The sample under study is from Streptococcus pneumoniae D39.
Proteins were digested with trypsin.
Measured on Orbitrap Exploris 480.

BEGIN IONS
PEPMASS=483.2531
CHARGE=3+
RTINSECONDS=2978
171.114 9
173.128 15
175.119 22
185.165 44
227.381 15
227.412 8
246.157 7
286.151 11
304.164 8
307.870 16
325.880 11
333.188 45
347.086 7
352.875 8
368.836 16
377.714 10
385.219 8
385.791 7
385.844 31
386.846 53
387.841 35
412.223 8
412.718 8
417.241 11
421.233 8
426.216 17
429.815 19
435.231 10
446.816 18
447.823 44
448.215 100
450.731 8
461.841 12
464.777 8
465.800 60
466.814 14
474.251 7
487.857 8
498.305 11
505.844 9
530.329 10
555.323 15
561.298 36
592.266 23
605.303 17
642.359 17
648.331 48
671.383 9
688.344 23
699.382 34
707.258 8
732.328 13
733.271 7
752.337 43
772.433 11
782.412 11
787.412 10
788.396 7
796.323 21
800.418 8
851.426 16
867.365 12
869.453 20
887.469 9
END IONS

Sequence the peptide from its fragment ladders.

The 3+ precursor ion, m/z 483.2531, has neutral mass 1446.737 Da.

Start at 19.018 (water plus a proton) and follow the y series from the C-terminus:
y1 175.119: +156.101 = R
y2 246.157: +71.038 = A
y3 333.188: +87.031 = S
y4 448.215: +115.027 = D
y5 561.298: +113.083 = L/I
y6 648.331: +87.033 = S
From the final y ion to the whole peptide (MH+): 799.41 = an unresolved gap

For the b series, read from the N-terminus and start from a proton (1.007):
b2 286.151: +285.144 = a gap consistent with E + R, or V + W
b3 385.219: +99.068 = V
b4 498.305: +113.086 = L/I
b5 555.323: +57.018 = G
b6 642.359: +87.036 = S
b7 699.382: +57.023 = G
b8 800.418: +101.036 = T
b9 887.469: +87.051 = S

Sequence with mass gaps: [gap 285.144]VLGSGTSLDSAR. L is written for L/I.

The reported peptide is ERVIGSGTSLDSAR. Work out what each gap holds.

285.144 = ER (calculated 285.144)
Calculated mass 1446.743 Da; observed 1446.737 Da.

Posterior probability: 0.99
Marked peaks: 175.12 = y1 | 246.16 = y2 | 286.15 = b2 | 333.19 = y3 | 385.22 = b3 | 435.23 = b9-H2O++ | 448.22 = y4 | 498.31 = b4 | 555.32 = b5 | 561.30 = y5 | 642.36 = b6 | 648.33 = y6 | 671.38 = a7 | 699.38 = b7 | 772.43 = a8 | 782.41 = b8-H2O | 788.40 = y8-H2O | 800.42 = b8 | 869.45 = b9-H2O | 887.47 = b9